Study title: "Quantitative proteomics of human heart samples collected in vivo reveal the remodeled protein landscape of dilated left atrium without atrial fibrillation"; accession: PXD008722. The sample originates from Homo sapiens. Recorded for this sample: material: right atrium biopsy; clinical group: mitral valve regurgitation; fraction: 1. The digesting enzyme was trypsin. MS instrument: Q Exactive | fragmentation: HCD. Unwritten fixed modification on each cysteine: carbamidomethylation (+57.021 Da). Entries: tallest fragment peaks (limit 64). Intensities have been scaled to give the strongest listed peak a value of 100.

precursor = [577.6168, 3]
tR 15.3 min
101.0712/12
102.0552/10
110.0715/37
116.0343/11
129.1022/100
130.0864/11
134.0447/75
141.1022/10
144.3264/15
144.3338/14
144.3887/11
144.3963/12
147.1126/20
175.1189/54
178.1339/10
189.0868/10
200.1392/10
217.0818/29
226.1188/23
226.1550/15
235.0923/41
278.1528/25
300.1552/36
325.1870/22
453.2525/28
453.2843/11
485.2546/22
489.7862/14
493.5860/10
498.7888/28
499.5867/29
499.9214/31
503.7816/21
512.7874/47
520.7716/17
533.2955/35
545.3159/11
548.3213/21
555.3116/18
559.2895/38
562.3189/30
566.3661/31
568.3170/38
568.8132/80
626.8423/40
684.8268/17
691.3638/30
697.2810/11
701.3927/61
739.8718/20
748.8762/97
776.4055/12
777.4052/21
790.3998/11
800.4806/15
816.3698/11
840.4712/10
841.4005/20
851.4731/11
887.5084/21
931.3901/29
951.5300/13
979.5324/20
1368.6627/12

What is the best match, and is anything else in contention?
KPQVLPHSHVEEDTD
How sure: 99%
Runners-up: n/a

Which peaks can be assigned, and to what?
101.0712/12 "Imm-Q"
102.0552/10 "Imm-E"
110.0715/37 "Imm-H"
116.0343/11 "y1-H2O"
129.1022/100 "unknown"
130.0864/11 "unknown"
134.0447/75 "y1"
141.1022/10 "unknown"
144.3264/15 "unknown"
144.3338/14 "unknown"
144.3887/11 "unknown"
144.3963/12 "unknown"
147.1126/20 "unknown"
175.1189/54 "unknown"
178.1339/10 "unknown"
189.0868/10 "unknown"
200.1392/10 "unknown"
217.0818/29 "y2-H2O"
226.1188/23 "unknown"
226.1550/15 "b2"
235.0923/41 "y2"
278.1528/25 "unknown"
300.1552/36 "unknown"
325.1870/22 "int. PQV"
453.2525/28 "unknown"
453.2843/11 "b4"
485.2546/22 "unknown"
489.7862/14 "unknown"
493.5860/10 "unknown"
498.7888/28 "unknown"
499.5867/29 "unknown"
499.9214/31 "unknown"
503.7816/21 "b9-H2O 2+"
512.7874/47 "b9 2+"
520.7716/17 "unknown"
533.2955/35 "unknown"
545.3159/11 "unknown"
548.3213/21 "unknown"
555.3116/18 "unknown"
559.2895/38 "unknown"
562.3189/30 "b10 2+"
566.3661/31 "b5"
568.3170/38 "unknown"
568.8132/80 "unknown"
626.8423/40 "b11 2+"
684.8268/17 "unknown"
691.3638/30 "b12 2+"
697.2810/11 "unknown"
701.3927/61 "unknown"
739.8718/20 "b13-H2O 2+"
748.8762/97 "b13 2+"
776.4055/12 "unknown"
777.4052/21 "unknown"
790.3998/11 "b14-H2O 2+"
800.4806/15 "b7"
816.3698/11 "unknown"
840.4712/10 "unknown"
841.4005/20 "unknown"
851.4731/11 "unknown"
887.5084/21 "b8"
931.3901/29 "unknown"
951.5300/13 "unknown"
979.5324/20 "unknown"
1368.6627/12 "unknown"

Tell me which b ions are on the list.
b2, b4, b5, b7, b8, b9, b10, b11, b12 and b13.